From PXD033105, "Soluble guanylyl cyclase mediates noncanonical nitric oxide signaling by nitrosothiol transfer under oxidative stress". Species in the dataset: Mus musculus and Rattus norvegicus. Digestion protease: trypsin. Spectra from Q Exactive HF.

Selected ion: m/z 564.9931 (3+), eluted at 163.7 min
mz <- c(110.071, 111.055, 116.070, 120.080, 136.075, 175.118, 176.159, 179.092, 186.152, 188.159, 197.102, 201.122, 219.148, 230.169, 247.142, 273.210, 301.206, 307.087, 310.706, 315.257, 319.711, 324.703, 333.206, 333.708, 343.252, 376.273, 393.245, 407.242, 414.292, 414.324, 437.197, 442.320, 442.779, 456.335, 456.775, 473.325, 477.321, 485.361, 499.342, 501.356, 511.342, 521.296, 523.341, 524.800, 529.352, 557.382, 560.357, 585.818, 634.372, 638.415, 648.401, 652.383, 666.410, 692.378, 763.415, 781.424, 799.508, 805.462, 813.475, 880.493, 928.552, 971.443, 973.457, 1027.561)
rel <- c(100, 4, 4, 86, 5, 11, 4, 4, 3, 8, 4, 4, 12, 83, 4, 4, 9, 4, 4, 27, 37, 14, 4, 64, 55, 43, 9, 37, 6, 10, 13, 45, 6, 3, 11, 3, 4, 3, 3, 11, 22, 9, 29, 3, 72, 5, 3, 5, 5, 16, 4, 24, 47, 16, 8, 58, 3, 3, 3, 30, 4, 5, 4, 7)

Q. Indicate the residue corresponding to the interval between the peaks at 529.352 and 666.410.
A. Observed 137.058, residue mass 137.059, matched to histidine (H).

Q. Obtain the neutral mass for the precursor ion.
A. M = (m/z − 1.00728) × 3 = 1691.957 Da.

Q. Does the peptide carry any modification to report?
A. Yes, this peptide has a TMT 6/10/11-plex tag on the N-terminus and a TMT 6/10/11-plex tag on K10.

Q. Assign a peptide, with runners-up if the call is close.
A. [TMT6plex]-LVSHFVEEFK[TMT6plex]
Chance of being right: 99%

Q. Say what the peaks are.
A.
imm(H): 110.071
imm(F): 120.080
whole tag: 230.169
b3: 529.352
b4^2: 333.708
y4: 781.424
b1: 343.252
b4: 666.410
b2: 442.320
y1: 376.273
b5^2: 407.242
y5: 880.493
y2: 523.341
a1: 315.257
y3: 652.383
b3-18: 511.342
a4: 638.415
b4-18^2: 324.703
int FV-28: 219.148
b6^2: 456.775
a3: 501.356
a2: 414.324
b7^2: 521.296
y4-18: 763.415
y6: 1027.561
y3-18: 634.372
b8^2: 585.818
b4-18: 648.401
int FV: 247.142
b5: 813.475

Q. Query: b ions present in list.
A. b1, b2, b3, b4, b5, b6, b7 and b8.

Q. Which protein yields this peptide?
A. Heat shock 70 kDa protein 1-like (Hspa1l, P16627, Mus musculus), residues 239 to 248 (not unique: other genes encoding it, 9).

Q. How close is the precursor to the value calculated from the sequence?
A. The error is -4.6 ppm relative to the theoretical m/z of 564.9957.

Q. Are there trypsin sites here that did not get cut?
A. It has none.